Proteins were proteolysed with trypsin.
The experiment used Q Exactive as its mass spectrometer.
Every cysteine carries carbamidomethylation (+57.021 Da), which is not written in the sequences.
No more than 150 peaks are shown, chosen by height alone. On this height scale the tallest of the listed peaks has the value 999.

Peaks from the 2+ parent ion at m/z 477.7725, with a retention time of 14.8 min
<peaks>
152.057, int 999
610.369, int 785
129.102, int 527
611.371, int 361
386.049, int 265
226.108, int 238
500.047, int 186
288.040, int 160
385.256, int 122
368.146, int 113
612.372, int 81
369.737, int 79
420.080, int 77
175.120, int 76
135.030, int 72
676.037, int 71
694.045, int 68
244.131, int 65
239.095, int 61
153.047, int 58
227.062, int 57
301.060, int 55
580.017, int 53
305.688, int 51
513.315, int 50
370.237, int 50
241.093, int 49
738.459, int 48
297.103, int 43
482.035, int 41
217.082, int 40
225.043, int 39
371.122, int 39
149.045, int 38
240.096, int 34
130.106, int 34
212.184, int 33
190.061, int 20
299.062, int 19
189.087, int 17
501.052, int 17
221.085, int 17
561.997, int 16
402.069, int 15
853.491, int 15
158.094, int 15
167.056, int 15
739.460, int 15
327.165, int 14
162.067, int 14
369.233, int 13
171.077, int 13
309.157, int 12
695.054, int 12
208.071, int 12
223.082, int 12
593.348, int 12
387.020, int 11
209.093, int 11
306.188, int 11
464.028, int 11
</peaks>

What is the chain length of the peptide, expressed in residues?
Residue count: 8.

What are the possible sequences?
TDKPQPLR (0.99)

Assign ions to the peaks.
y1-NH3+ (158.094), y1+ (175.120), a2+ (189.087), b2+ (217.082), y5++ (305.688), y5++ iso1 (306.188), b3-H2O+ (327.165), y6++ (369.737), y6++ iso1 (370.237), y3+ (385.256), y4+ (513.315), y5-NH3+ (593.348), y5+ (610.369), y5+ iso1 (611.371), y5+ iso2 (612.372), y6+ (738.459), y6+ iso1 (739.460), y7+ (853.491)

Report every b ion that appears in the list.
b2.

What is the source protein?
Purine nucleoside phosphorylase (BruAb1_1519, Q57BY7), residues 2 to 9.

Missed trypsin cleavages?
None present.